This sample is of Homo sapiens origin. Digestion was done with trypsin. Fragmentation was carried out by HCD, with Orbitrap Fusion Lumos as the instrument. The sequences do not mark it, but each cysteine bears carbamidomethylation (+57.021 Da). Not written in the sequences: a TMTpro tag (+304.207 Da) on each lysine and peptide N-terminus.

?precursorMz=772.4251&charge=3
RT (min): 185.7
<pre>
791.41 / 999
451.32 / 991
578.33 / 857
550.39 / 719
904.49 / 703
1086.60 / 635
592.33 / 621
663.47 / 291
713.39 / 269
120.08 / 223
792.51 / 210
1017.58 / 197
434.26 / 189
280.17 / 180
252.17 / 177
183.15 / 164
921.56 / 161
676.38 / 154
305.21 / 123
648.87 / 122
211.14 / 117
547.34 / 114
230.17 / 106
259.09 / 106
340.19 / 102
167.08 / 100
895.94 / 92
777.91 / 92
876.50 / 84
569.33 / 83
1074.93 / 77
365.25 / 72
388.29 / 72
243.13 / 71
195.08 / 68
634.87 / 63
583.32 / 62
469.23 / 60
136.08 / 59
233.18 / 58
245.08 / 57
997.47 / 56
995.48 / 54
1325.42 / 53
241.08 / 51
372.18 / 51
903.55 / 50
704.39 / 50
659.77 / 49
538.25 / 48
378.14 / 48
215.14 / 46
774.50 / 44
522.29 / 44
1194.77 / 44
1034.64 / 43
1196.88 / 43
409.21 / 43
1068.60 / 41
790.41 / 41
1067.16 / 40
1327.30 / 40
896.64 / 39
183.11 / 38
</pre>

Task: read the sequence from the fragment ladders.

The 3+ precursor at m/z 772.4251 corresponds to a neutral mass of 2314.253 Da.

Stepping through the y ions from the C-terminus, beginning from water plus a proton (19.018):
y1 451.32: +432.30 = K(+304.21)
y2 550.39: +99.07 = V
y3 663.47: +113.08 = L/I
y4 792.51: +129.04 = E
y5 921.56: +129.05 = E
y6 1034.64: +113.08 = L/I
Subtracting the last y ion from MH+: 1280.62 = an unassigned stretch

The b series goes from the N-terminus, and its starting value is a proton (1.007):
b1 434.26: +433.25 = E with the terminal +304.21
b2 547.34: +113.08 = L/I
b3 676.38: +129.04 = E
b4 791.41: +115.03 = D
b5 904.49: +113.08 = L/I
b6 1017.58: +113.09 = L/I

Across the two ladders, b 1017.58 to the complement of y 1034.64: 264.05 = an unassigned stretch

So far the sequence reads ELEDLL(264.05 Da)LEELVK, with masses in place of the unread parts. L stands for leucine or isoleucine, which have the same mass.

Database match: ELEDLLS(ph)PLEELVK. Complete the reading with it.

Gap 264.05 -> S(ph)P (264.051)
Total: 2314.257 Da calculated, 2314.253 Da from the precursor.

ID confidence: 0.99
Ions assigned: 451.32 y1, 550.39 y2, 663.47 y3, 792.51 y4, 921.56 y5, 1034.64 y6, 434.26 b1, 547.34 b2, 676.38 b3, 791.41 b4, 904.49 b5, 1017.58 b6, 774.50 y4-H2O, 903.55 y5-H2O, 1086.60 b7-H3PO4, 876.50 a5, 183.15 PL-CO internal, 211.14 PL internal, 215.14 LE-CO internal, 241.08 EE-H2O internal, 243.13 LE internal, 245.08 ED internal, 259.09 EE internal, 340.19 PLE internal, 372.18 LEE internal, 378.14 LS(ph)P internal, 469.23 PLEE internal, 305.21 tag ion